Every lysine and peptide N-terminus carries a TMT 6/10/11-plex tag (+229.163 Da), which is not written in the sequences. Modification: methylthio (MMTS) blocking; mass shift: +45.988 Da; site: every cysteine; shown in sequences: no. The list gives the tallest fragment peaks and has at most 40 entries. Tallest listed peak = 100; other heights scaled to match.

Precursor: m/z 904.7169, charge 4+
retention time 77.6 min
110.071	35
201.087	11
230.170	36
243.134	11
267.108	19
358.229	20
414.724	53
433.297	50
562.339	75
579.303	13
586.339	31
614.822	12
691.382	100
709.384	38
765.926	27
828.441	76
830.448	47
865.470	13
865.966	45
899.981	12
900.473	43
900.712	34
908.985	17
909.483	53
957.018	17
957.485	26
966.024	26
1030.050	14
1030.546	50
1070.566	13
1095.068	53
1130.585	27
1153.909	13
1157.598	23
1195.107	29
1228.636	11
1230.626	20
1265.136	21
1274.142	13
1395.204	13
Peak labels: 433.297 y2 +GK, 562.339 y3 +E, 691.382 y4 +E, 828.441 y5 +H, 414.724 y5^2, 957.485 y6 +E, 1070.566 y7 +L, 1157.598 y8 +S, 579.303 y8^2, 1228.636 y9 +A, 614.822 y9^2, 358.229 b1 +Q, 586.339 b3 +ID, 709.384 b8^2, 765.926 b9^2 +L, 865.470 b11^2 +QA, 908.985 b12^2 +S, 1030.050 b14^2 +LE, 899.981 b12-H2O^2, 957.018 b13-NH3^2, 1265.136 b19-NH3^2, 201.087 EA internal, 243.134 EL internal, 267.108 EH internal, 110.071 immonium H, 230.170 tag ion
Rank 1: QIDQ[Deamidated]EKSELQASLEEAEASLEHEEGK (probable)
PTMs: deamidation on Q4 | Elemental formula: C145[13C]12H254N35[15N]3O58 | Calculated mass: 3614.8408 Da | Backbone bonds with an ion: 15 of 25 | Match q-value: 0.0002 | Protein's organism: Mus musculus | Measured neutral mass: 3614.838 Da | Order not shown by the fragments: I2-D3, Q4-E8, Q10-A11, L13-E14, E15-E17, G25-K26

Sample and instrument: Material from Mus musculus was analysed. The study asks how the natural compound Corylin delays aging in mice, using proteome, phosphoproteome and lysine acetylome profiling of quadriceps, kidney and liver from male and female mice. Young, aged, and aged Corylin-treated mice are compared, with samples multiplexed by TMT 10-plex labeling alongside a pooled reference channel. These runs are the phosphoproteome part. Conditions of this sample: strain: C57BL/6J; material: quadriceps muscle; extract: TiO2 phosphopeptide enrichment (acetyl-lysine flow-through); sex: female; mixed groups: young, aged, aged + Corylin, pooled reference. Digestion of the proteins employed trypsin. The mass spectrometer was Orbitrap Fusion Lumos.